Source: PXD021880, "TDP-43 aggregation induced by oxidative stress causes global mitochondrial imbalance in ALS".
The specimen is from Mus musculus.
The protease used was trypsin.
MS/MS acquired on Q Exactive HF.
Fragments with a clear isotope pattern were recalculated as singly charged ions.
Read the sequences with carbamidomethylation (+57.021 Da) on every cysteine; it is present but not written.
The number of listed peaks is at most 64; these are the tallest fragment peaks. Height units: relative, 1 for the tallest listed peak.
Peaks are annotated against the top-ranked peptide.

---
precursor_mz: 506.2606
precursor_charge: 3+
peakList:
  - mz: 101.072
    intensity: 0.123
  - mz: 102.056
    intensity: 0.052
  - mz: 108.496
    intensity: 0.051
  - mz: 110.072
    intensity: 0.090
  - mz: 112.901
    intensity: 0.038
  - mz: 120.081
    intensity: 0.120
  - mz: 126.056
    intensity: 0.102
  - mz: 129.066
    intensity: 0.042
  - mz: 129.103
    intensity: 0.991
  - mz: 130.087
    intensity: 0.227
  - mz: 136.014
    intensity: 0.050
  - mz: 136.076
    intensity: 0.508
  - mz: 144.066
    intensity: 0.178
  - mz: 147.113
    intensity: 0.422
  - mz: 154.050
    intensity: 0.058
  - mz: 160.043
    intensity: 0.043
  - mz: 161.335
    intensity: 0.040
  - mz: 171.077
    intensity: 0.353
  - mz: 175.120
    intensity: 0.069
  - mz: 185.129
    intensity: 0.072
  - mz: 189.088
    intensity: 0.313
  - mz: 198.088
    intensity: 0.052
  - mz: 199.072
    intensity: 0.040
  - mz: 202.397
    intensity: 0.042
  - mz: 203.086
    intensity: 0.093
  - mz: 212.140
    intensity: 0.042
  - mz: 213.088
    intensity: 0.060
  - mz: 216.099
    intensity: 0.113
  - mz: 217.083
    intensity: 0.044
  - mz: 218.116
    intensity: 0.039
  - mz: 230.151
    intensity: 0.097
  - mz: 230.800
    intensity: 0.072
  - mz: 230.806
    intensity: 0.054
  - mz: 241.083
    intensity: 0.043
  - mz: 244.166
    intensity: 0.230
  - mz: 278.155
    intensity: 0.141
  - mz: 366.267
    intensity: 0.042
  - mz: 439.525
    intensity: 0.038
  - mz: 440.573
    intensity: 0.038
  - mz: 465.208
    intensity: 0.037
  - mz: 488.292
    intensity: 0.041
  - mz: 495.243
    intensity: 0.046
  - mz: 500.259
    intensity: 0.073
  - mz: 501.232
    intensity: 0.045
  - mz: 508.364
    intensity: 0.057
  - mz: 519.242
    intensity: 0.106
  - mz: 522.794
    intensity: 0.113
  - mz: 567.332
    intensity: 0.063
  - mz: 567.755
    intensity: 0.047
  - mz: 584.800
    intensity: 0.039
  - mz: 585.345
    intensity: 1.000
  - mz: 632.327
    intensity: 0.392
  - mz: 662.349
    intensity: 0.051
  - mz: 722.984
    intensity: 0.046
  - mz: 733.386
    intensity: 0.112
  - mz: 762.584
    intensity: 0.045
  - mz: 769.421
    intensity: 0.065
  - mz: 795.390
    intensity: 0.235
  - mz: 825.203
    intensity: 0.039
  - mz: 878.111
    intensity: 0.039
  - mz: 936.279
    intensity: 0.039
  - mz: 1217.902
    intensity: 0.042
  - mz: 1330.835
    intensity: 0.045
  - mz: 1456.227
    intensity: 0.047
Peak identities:
* 147.113 = y1 +K
* 278.155 = y2 +M
* 488.292 = y4 +PI
* 585.345 = y5 +P
* 522.794 = y9^2
* 216.099 = b2 +QS
* 129.103 = y1-H2O
* 130.087 = y1-NH3
* 198.088 = b2-H2O
* 199.072 = b2-NH3
* 101.072 = a1
* 500.259 = prec-H2O^3
* 102.056 = Imm-E
Call: QSQETETKPPIMK (99%)
Modifications: none
Elemental formula: C64H109N17O23S
Monoisotopic mass: 1515.7603 Da
Intensity explained: 42%
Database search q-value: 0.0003